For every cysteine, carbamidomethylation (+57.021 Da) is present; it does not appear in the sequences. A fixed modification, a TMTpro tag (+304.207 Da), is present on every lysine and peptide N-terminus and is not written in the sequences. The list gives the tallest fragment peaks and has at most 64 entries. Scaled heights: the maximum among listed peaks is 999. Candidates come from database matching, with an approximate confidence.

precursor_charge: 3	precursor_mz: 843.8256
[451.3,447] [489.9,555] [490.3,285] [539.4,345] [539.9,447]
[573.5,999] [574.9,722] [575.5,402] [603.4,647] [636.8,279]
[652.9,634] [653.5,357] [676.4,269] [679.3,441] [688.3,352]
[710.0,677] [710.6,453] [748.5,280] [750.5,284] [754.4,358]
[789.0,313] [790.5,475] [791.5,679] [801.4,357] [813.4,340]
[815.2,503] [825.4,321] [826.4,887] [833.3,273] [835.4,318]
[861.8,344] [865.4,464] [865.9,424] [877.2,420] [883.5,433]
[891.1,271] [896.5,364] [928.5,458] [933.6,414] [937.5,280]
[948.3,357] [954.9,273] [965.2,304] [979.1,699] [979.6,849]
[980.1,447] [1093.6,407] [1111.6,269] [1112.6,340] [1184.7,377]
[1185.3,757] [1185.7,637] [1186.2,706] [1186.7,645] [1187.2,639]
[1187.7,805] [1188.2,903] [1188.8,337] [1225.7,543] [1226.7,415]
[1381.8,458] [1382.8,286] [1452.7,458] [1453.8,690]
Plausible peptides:
- KQIVAGVNYFLDVELGR (0.99)
Modified residues: only the fixed ones
Formula: C104[13C]14H191N25[15N]4O31
Theoretical neutral mass: 2528.4612 Da
Mass error: -2.5 ppm
Matched intensity: 28%
Cleavages seen: 10 of 16
Protein: Cystatin-C (CST3, O19092)
Protein positions: 80-96
Neutral mass: 2528.455 Da
Order not fixed by the main ion series: K1-Q2, G6-V7, V13-R17
Matched peaks:
m/z 573.5: y5
m/z 574.9: b5++
m/z 979.1: b12++
m/z 791.5: b9++
m/z 710.0: b8++
m/z 489.9: b3++
m/z 1225.7: y10
m/z 865.4: b10++
m/z 1452.7: y13
m/z 1381.8: y12
m/z 1226.7: y10 isotope
m/z 801.4: y7
m/z 688.3: y6
m/z 539.4: b4++
m/z 1382.8: y12 isotope
m/z 833.3: y15++
m/z 1111.6: y9

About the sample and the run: The sample under study is from Macaca mulatta. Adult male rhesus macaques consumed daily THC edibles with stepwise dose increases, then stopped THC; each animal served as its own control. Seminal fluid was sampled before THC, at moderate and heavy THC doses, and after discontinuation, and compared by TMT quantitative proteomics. Experimental condition: run type: fraction series; material: seminal fluid; mixed conditions: pre-THC, moderate THC, heavy THC and post-discontinuation samples plus pooled reference. Digestion: trypsin. Which instrument? Orbitrap Fusion. MS2 resolution: low (0.5 m/z tolerance).